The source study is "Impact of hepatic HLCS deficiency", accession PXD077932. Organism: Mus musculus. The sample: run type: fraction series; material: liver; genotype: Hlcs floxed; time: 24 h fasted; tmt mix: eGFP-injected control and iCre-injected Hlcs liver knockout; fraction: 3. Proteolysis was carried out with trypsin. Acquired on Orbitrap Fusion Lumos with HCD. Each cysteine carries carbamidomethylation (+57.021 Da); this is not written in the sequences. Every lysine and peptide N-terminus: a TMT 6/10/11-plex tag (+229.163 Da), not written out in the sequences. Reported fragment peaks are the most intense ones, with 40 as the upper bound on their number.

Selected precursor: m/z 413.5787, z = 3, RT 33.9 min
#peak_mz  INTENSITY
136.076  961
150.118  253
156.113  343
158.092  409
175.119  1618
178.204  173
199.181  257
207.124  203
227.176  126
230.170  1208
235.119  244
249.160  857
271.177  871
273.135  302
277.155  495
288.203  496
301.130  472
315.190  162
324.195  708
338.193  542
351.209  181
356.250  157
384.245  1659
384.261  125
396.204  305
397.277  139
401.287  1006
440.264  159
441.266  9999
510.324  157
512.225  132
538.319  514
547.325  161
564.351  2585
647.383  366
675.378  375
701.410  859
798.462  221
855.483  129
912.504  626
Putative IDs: {"PGGPHYILR": "99%"}
Modifications: only the fixed ones | Chemical formula: C55[13C]4H92N15[15N]O13 | Monoisotopic mass: 1237.7134 Da | Bonds covered: 8 of 8 | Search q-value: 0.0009 | From protein: Delta-1-pyrroline-5-carboxylate dehydrogenase, mitochondrial (Aldh4a1, Q8CHT0) | Residues: 531-539 | Taxon: Mus musculus | Order not shown by the fragments: none
Assignments: immonium Y 136.076, y1-NH3 158.092, y1 175.119, int. IL-CO 199.181, int. PH-CO 207.124, int. IL 227.176, whole tag 230.170, int. PH 235.119, int. YI-CO 249.160, y2-NH3 271.177, int. HY-CO 273.135, int. YI 277.155, y2 288.203, int. HY 301.130, b5^2 338.193, y5^2 351.209, a2 356.250, b2 384.245, y3-NH3 384.261, y3 401.287, b3 441.266, a4 510.324, b4 538.319, y4-NH3 547.325, y4 564.351, a5 647.383, b5 675.378, y5 701.410, y6 798.462, y7 855.483, y8 912.504